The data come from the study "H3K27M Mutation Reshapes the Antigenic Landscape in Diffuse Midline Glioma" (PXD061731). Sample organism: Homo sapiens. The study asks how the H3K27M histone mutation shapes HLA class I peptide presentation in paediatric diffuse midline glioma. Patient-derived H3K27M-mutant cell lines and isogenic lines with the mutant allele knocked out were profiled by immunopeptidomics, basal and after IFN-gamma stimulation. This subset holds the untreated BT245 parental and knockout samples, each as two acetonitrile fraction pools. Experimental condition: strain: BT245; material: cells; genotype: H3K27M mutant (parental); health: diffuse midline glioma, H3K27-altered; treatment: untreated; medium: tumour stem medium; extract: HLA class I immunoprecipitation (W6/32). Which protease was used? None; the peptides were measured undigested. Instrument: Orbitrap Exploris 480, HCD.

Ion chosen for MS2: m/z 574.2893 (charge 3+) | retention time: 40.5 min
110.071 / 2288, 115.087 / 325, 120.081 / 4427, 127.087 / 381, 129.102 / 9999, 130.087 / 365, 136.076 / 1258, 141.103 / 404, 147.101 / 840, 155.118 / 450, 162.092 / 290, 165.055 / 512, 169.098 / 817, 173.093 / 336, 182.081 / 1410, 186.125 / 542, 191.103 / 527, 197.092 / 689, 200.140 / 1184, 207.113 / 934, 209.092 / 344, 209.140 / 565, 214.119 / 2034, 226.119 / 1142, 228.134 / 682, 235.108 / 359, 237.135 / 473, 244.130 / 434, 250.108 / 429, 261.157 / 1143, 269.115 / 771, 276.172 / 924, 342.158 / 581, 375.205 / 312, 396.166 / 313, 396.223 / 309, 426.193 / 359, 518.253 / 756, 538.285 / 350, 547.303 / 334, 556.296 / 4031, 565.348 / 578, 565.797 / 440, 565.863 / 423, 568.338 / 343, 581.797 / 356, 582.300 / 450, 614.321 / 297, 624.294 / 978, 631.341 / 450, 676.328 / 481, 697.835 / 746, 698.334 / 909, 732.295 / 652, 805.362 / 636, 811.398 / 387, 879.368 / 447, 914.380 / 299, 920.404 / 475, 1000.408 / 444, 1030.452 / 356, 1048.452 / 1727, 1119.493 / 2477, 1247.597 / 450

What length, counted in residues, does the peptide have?
A total of 16 residues.

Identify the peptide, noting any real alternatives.
1) VNIFKAGADEERAETA (secure, 99%)

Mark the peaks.
120.081 (F immonium), 173.093 (y2-H2O), 186.125 (a2), 191.103 (y2), 197.092 (b2-NH3), 214.119 (b2), 375.205 (NIF internal), 624.294 (y12²⁺), 676.328 (y6), 697.835 (y13²⁺), 698.334 (y13²⁺ 13C), 805.362 (y7), 811.398 (y15²⁺), 920.404 (y8), 1030.452 (y10-H2O), 1048.452 (y10), 1119.493 (y11), 1247.597 (y12)

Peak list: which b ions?
b2.

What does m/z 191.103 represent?
The annotation at m/z 191.103 is y2, which stands for the last 2 residues (TA), charge 1+.

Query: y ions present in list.
y2, y6, y7, y8, y10, y11, y12, y13 and y15.

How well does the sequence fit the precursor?
Error +1.9 ppm vs. calculated m/z 574.2882.